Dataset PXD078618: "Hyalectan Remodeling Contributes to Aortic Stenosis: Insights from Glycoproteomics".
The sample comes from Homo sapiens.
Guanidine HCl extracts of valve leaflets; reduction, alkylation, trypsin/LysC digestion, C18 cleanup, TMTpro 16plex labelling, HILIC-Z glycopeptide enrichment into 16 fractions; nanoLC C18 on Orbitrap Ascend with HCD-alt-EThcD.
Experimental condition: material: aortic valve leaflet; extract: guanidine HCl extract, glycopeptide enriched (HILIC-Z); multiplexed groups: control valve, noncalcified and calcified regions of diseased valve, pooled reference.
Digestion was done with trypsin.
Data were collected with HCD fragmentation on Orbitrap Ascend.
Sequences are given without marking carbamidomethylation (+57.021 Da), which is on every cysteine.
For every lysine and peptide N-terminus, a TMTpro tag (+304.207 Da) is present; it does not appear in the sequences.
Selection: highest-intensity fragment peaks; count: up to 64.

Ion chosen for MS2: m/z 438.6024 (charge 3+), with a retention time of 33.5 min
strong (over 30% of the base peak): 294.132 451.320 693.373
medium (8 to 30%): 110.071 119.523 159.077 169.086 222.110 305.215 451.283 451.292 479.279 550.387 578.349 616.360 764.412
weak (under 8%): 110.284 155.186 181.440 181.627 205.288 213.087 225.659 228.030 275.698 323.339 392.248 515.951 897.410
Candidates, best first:
- SSVDAVK (99%)
Modifications: only the fixed ones
Theoretical neutral mass: 1312.7848 Da
Precursor error: +0.5 ppm
Cleavages seen: 6 of 6
Protein match: Collagen alpha-1(VI) chain (COL6A1, P12109)
Location: 115-121
Taxon: Homo sapiens
Neutral mass: 1312.785 Da
Order taken from the database: none
Annotated peaks:
mz,ion
451.320,y1
550.387,y2
275.698,y2^2
392.248,b1
479.279,b2
578.349,b3
693.373,b4
764.412,b5
451.283,a2
305.215,tag ion